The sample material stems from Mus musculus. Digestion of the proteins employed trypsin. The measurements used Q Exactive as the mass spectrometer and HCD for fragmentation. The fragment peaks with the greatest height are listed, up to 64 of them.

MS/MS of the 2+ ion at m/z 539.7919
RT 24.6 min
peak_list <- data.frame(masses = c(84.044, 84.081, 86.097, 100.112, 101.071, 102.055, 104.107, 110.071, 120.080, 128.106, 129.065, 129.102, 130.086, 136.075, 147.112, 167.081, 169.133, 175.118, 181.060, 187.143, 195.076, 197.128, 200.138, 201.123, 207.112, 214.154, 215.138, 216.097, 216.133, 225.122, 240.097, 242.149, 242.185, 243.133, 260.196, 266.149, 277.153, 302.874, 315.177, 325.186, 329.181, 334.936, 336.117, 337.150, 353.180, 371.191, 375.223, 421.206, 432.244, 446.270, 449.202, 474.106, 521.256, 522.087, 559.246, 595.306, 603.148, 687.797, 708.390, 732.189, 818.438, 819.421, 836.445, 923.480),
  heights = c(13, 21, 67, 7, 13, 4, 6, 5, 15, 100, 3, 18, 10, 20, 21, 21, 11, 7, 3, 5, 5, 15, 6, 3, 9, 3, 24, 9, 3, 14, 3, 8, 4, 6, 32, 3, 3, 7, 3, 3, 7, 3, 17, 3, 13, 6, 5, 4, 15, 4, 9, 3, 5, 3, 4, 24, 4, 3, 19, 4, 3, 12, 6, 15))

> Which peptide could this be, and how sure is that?
[Acetyl]-ISQLYGDLK
Estimated confidence: 90%

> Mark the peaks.
Imm-Q-NH3 84.044, Imm-K-NH3 84.081, Imm-L/I 86.097, Imm-Q 101.071, a1 128.106, y1-H2O 129.102, y1-NH3 130.086, Imm-Y 136.075, y1 147.112, internal QL-CO 214.154, a2 215.138, internal SQ 216.097, b2-H2O 225.122, internal QL 242.149, y2-H2O 242.185, b2 243.133, y2 260.196, internal LY 277.153, internal SQL 329.181, internal YGD 336.117, b3-H2O 353.180, b3 371.191, y3 375.223, y4 432.244, internal LYGD 449.202, y5 595.306, y6 708.390, y7-H2O 818.438, y7-NH3 819.421, y7 836.445, y8 923.480

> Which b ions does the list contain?
b2 and b3.